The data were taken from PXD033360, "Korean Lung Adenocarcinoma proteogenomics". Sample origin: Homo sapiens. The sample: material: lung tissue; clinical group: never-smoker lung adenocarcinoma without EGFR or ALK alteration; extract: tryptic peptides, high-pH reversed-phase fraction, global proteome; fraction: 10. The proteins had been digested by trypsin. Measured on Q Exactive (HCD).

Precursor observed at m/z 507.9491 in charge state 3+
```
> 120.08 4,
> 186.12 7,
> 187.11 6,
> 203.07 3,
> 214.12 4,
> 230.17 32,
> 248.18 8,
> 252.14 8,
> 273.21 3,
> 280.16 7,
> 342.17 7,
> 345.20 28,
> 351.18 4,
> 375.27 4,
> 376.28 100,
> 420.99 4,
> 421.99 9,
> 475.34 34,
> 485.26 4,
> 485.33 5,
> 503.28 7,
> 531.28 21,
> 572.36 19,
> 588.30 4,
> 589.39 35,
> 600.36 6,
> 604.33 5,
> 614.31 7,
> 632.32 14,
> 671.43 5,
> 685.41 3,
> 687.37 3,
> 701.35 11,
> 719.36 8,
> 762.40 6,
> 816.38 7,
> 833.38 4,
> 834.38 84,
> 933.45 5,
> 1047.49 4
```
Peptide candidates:
1) [TMT6plex]-DWTSDVNVK[TMT6plex] (99%)
Formula: C62[13C]8H110N14[15N]2O21
Monoisotopic mass: 1520.8241 Da
Intensity explained: 81%
Bond coverage: 8 of 8
Protein's organism: Homo sapiens
Order not fixed by the main ion series: none
Fragment annotation:
y_1: 376.28
b_5: 834.38
y_3: 589.39
y_2: 475.34
whole tag: 230.17
b_1: 345.20
b_2: 531.28
y_3-17: 572.36
b_3: 632.32
b_4-18: 701.35
b_4: 719.36
a_2: 503.28
b_3-18: 614.31
int VN-28: 186.12
b_5-18: 816.38
b_6: 933.45
a_3: 604.33
y_4-17: 671.43
int VN: 214.12
b_7: 1047.49
int SD: 203.07